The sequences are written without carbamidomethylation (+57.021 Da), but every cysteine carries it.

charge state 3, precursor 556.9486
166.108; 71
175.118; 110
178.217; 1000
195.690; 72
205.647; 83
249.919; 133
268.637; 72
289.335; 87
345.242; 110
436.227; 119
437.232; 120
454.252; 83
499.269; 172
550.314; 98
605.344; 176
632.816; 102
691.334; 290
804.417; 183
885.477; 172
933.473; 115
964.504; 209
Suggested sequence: HPVSALMEICNK[+114.0429]R 90%
Modified residues: a diglycine remnant of ubiquitin on K12; Mass error: +0.2 ppm; Share of listed intensity explained: 21%; Backbone bonds with an ion: 4 of 12; Order not shown by the fragments: H1-L6, M7-E8, C10-K12
Assigned peaks: 691.334 (y_4) | 804.417 (y_5) | 605.344 (b_6) | 175.118 (y_1)

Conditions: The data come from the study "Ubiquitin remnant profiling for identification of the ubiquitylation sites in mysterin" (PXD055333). The sample was obtained from Homo sapiens. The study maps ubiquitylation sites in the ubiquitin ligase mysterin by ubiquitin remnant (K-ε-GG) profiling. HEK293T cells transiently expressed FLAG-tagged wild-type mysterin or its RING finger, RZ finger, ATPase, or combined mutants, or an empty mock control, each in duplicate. Conditions of this sample: strain: HEK293T; material: cells; extract: K-ε-GG ubiquitin remnant peptide enrichment. Proteolysis: trypsin. The instrument was Orbitrap Fusion Lumos, and the fragmentation method was HCD.